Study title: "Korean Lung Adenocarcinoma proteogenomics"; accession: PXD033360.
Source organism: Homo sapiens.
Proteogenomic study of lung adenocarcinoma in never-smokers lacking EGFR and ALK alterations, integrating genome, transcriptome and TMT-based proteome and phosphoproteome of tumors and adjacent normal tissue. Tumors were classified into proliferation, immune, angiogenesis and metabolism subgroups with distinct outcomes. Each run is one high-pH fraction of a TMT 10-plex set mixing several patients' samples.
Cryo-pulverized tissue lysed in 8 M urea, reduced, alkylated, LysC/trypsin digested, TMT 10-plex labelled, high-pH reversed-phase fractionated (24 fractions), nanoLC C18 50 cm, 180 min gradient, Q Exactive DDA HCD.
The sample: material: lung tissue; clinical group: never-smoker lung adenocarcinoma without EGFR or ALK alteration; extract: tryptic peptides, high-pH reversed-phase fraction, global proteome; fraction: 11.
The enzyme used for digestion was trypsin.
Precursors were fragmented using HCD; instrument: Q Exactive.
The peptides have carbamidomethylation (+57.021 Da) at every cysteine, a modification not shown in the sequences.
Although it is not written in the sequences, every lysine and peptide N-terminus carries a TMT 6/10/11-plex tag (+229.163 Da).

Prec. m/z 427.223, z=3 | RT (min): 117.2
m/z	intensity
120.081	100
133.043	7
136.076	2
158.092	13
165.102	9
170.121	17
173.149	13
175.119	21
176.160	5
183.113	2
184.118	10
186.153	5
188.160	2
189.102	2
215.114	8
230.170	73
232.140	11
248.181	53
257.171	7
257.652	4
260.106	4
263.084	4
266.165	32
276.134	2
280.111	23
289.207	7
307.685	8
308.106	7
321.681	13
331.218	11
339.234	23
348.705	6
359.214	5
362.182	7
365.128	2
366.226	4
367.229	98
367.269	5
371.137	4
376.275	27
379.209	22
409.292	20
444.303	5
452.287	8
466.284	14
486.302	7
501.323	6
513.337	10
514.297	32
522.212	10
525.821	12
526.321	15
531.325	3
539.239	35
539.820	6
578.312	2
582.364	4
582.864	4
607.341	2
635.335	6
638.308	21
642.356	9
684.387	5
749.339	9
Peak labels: 120.081 is imm. F, 133.043 is imm. C(cam), 158.092 is y1-NH3, 175.119 is y1, 184.118 is b1^2, 215.114 is y2-NH3, 230.170 is cleaved tag, 232.140 is y2, 257.652 is b2^2, 260.106 is int VC, 276.134 is int FQ, 280.111 is int CF-CO, 308.106 is int CF, 321.681 is b3^2, 339.234 is a1, 362.182 is y3-NH3, 365.128 is int CFG, 367.229 is b1, 379.209 is y3, 486.302 is a2, 514.297 is b2, 522.212 is y4-NH3, 539.239 is y4, 638.308 is y5, 642.356 is b3, 749.339 is y6-NH3
Matches:
  HFQVCFGR (0.99)
PTMs: only the fixed ones
Molecular formula: C55[13C]4H87N16[15N]O13S
Intensity explained: 62%
Cleavages seen: 7 of 7
Protein: Galectin-10 (CLC, Q05315)
Residues: 53-60
Organism: Homo sapiens
Precursor neutral mass: 1278.647 Da
Peptide ends: one end was not made by the enzyme
Order not fixed by the main ion series: none